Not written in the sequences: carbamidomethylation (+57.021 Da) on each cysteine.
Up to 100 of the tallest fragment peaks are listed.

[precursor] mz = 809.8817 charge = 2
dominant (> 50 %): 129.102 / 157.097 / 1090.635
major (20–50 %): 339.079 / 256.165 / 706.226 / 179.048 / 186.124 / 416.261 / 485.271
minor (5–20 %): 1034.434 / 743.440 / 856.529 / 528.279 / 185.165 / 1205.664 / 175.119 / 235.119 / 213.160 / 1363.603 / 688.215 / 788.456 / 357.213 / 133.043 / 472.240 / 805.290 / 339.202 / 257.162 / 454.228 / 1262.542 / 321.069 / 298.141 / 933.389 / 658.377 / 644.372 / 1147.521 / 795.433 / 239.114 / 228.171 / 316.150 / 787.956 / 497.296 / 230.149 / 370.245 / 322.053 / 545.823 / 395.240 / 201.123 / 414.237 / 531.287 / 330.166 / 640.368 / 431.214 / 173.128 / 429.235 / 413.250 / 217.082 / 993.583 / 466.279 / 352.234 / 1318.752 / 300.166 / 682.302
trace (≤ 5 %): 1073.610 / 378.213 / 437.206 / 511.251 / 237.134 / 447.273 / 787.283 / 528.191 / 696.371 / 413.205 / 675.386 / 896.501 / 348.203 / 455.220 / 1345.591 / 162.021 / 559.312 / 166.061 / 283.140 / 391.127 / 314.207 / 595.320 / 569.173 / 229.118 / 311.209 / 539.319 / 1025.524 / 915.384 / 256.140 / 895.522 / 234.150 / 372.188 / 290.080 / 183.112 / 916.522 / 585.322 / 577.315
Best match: [+43.0058]-LVTDLTKVHTECC
Match probability: 99%
PTMs: carbamylation on the N-terminus | Elemental formula: C66H111N19O24S2 | Share of listed intensity explained: 55% | Backbone bonds with an ion: 11 of 12 | Species: Homo sapiens | Order not fixed by the main ion series: T10-E11
What each peak is: a1 129.102, b1 157.097, y2 339.079, b2 256.165, y5 706.226, y1 179.048, y8 1034.434, y11 1363.603, y5-H2O 688.215, b3 357.213, imm C(cam) 133.043, b4 472.240, y6 805.290, b3-H2O 339.202, b4-H2O 454.228, y10 1262.542, y2-H2O 321.069, int VTD-H2O 298.141, y7 933.389, y9 1147.521, int HT 239.114, a2 228.171, int VTD 316.150, int TK 230.149, int VT 201.123, int TDL 330.166, int TDLT 431.214, int VT-CO 173.128, int VTDL 429.235, int TD 217.082, int TKVH 466.279, y11(2+) 682.302, int VH 237.134, y6-H2O 787.283, b8-NH3 896.501, y11-H2O 1345.591, int TEC 391.127, y4 569.173, int DL 229.118, y7-H2O 915.384, b8-H2O 895.522, int EC 290.080, int VT-H2O 183.112, b5 585.322

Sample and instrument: The sample comes from Homo sapiens. Experimental condition: material: lung tissue; clinical group: lung squamous cell carcinoma tumor; method: label-free LC-MS/MS, Q Exactive, basic reversed-phase fractionation; fraction: bRPLC fraction 04. Fragmentation = HCD.